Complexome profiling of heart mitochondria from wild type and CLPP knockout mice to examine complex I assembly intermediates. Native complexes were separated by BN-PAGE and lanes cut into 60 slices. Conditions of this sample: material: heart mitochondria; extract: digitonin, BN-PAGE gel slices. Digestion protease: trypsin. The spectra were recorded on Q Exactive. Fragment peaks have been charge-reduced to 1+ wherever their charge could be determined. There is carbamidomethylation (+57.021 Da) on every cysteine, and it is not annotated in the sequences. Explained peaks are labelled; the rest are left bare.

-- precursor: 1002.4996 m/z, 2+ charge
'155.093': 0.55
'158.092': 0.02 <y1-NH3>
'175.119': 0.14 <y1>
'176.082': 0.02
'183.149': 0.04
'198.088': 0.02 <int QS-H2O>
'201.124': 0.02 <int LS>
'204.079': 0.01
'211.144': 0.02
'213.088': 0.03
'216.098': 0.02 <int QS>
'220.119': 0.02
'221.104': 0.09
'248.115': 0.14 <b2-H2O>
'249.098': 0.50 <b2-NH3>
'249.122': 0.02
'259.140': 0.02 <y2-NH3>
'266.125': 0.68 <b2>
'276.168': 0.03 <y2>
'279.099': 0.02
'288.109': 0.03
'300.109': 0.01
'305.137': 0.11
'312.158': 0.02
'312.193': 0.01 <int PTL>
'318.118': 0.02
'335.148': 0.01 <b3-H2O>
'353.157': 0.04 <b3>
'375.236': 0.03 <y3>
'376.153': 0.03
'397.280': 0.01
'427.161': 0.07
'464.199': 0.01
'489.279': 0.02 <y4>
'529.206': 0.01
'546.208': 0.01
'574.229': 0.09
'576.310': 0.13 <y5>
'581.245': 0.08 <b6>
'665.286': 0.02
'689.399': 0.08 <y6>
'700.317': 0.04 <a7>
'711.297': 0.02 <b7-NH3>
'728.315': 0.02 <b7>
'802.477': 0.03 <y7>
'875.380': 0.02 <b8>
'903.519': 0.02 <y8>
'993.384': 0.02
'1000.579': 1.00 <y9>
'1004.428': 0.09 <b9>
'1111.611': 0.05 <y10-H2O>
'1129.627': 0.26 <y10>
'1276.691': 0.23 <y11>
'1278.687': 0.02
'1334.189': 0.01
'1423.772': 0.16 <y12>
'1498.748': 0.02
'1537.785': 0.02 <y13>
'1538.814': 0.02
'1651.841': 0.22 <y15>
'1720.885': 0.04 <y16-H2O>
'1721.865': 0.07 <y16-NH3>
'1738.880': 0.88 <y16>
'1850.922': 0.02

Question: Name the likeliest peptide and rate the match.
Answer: HQSGGNFFEPTLLSNVTR, probability 99%

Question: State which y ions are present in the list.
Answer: y1, y2, y3, y4, y5, y6, y7, y8, y9, y10, y11, y12, y13, y15 and y16.